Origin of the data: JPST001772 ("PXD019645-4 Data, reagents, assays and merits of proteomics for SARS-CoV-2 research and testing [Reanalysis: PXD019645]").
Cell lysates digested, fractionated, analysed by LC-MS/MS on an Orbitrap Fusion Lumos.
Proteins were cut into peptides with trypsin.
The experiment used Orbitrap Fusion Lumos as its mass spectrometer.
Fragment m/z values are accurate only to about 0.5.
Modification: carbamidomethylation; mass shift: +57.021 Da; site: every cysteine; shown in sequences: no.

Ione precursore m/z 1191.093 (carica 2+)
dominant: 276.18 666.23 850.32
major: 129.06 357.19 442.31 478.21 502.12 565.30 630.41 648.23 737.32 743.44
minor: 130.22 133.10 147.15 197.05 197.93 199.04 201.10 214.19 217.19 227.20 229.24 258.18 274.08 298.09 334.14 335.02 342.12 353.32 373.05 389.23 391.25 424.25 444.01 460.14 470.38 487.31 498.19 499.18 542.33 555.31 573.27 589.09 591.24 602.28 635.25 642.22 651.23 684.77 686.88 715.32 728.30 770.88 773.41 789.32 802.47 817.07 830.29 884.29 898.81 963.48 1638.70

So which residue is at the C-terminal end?
Residue: lysine (K).

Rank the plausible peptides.
KIDLCLSSEGSEVILATSSDEK
Match confidence: 0.99

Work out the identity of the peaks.
y8 = 850.32 | y6 = 666.23 | y2 = 276.18 | y7 = 737.32 | y1-H2O = 129.06 | y5 = 565.30 | a4 = 442.31 | y4 = 478.21 | y6-H2O = 648.23 | b5 = 630.41 | b3 = 357.19 | b6 = 743.44 | y3 = 391.25 | y2-H2O = 258.18 | y16 = 1638.70 | a6 = 715.32 | y1 = 147.15 | b7 = 830.29 | b4 = 470.38 | a7 = 802.47 | y9 = 963.48 | y4-H2O = 460.14 | a5 = 602.28 | a2 = 214.19

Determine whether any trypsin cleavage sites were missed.
The missed-cleavage count is 1, with no cut after K1.